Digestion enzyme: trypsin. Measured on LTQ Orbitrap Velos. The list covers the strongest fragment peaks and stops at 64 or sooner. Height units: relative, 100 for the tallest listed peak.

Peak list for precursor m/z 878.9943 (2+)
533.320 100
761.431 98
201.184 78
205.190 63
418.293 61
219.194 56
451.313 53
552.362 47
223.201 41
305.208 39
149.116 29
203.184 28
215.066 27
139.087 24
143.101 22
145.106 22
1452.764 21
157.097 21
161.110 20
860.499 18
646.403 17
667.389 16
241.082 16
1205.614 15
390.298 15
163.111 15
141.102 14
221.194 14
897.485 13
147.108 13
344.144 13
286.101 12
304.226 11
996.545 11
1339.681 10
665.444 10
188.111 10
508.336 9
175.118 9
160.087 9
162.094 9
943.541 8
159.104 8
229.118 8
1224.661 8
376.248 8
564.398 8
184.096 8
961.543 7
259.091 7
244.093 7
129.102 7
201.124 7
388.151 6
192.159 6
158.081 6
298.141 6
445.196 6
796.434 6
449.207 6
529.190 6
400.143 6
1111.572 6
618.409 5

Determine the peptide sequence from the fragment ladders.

The precursor, m/z 878.9943 with charge state 2+, has neutral mass 1755.974 Da.

We read the y series from the C-terminus, starting from water plus a proton (19.018):
y1 451.313: +432.295 = K(+304.21)
y2 552.362: +101.049 = T
y3 667.389: +115.027 = D
y4 796.434: +129.045 = E
y5 897.485: +101.051 = T
y6 996.545: +99.060 = V
y7 1111.572: +115.027 = D
y8 1224.661: +113.089 = L/I
y9 1339.681: +115.020 = D
Taking the last y ion from MH+ leaves 417.30 = L/I with the terminal +304.21

b ladder from the N-terminus, baseline proton = 1.007:
b1 418.293: +417.286 = L/I with the terminal +304.21
b2 533.320: +115.027 = D
b3 646.403: +113.083 = L/I
b4 761.431: +115.028 = D
b5 860.499: +99.068 = V
b6 961.543: +101.044 = T
b8 1205.614: +244.071 = maybe D + E, or M(+15.99) + P; order not shown
Gap from the last b ion to MH+ - H2O: 533.36 = maybe K(+304.21) + T; order not shown

The matching peptide is [+304.2054]-IDLDVTEDTK[+304.2054]; 1755.972 Da is its calculated mass. Caveat: nothing in these steps tells L from I.

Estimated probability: 0.99
Peak identities: int. VT at 201.124 | int. DL at 229.118 | intact tag at 305.208 | int. DLD at 344.144 | a1 at 390.298 | b1 at 418.293 | y1 at 451.313 | b2 at 533.320 | y2 at 552.362 | a3 at 618.409 | b3 at 646.403 | y3 at 667.389 | b4 at 761.431 | y4 at 796.434 | b5 at 860.499 | y5 at 897.485 | b6-H2O at 943.541 | b6 at 961.543 | y6 at 996.545 | y7 at 1111.572 | b8 at 1205.614 | y8 at 1224.661 | y9 at 1339.681